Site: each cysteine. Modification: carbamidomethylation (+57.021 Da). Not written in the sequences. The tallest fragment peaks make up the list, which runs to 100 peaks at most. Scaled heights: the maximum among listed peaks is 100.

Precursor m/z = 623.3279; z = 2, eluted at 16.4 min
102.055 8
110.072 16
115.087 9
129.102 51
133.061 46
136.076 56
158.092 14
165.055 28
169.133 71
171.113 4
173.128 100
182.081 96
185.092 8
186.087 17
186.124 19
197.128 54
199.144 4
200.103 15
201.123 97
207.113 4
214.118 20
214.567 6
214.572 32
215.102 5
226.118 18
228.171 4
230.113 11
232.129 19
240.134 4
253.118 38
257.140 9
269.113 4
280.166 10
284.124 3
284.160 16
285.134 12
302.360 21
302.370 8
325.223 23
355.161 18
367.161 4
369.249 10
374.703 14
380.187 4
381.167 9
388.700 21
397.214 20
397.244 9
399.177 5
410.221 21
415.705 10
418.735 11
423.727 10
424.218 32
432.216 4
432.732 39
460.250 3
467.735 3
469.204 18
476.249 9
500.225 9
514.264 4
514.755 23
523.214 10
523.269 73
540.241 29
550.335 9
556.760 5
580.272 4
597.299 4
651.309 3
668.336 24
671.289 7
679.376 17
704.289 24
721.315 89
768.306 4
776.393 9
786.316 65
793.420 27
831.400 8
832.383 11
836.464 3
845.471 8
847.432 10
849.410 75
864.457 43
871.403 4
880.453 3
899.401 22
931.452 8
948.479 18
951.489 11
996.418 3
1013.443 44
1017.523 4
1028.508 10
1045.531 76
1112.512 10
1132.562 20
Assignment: ISPVKPQENAY [0.99]
PTMs: none
Calculated mass: 1244.6401 Da
Matched intensity: 57%
Neutral mass: 1244.641 Da
Cleavage: one end was not made by the enzyme
Peak assignments:
- 102.055: immonium E
- 136.076: immonium Y
- 158.092: NA-CO internal
- 169.133: PV-CO internal
- 173.128: a2
- 182.081: y1
- 185.092: SP internal
- 186.087: NA internal
- 197.128: PV internal
- 201.123: b2
- 226.118: PQ internal
- 228.171: VK internal
- 253.118: y2
- 280.166: b3-H2O
- 284.160: SPV internal
- 325.223: PVK internal
- 355.161: PQE internal
- 367.161: y3
- 369.249: a4
- 397.244: b4
- 469.204: PQEN internal
- 514.264: y9-H2O^2
- 514.755: y9-NH3^2
- 523.269: y9^2
- 540.241: PQENA internal
- 550.335: PVKPQ internal
- 679.376: PVKPQE internal
- 704.289: y6-NH3
- 721.315: y6
- 831.400: y7-H2O
- 832.383: y7-NH3
- 849.410: y7
- 931.452: y8-NH3
- 948.479: y8
- 1028.508: y9-NH3
- 1045.531: y9
- 1132.562: y10

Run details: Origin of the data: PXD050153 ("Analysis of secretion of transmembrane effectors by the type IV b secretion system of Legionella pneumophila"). Species sampled: Legionella pneumophila. Protein cleavage by trypsin. Tandem mass spectra were obtained on Q Exactive by means of HCD fragmentation.